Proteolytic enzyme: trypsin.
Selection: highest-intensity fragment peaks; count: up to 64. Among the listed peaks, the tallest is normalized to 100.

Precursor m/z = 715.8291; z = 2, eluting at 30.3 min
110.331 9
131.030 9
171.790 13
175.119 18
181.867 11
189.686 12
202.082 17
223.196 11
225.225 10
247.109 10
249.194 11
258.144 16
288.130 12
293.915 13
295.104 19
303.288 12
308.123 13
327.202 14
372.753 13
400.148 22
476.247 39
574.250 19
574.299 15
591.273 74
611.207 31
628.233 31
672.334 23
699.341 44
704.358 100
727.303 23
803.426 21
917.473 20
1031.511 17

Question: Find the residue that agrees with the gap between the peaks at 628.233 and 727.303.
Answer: The observed gap, 99.070, agrees with the residue mass of valine (V), 99.068.

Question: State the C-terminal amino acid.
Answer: K = lysine.

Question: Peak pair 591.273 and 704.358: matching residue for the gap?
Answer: Observed difference: 113.085. Matching residue: leucine or isoleucine (L/I). Residue mass: 113.084.

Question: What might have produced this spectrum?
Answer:
1) [Gln->pyro-Glu]-QSNSNNVIDSNQK	0.99

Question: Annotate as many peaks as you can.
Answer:
- SN internal, 202.082
- y2-17, 258.144
- b3-18, 295.104
- NVI internal, 327.202
- b4, 400.148
- y4, 476.247
- y5-17, 574.250
- y5, 591.273
- b6-17, 611.207
- b6, 628.233
- y6, 704.358
- b7, 727.303
- y7, 803.426
- y8, 917.473
- y9, 1031.511

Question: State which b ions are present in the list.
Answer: b4, b6 and b7.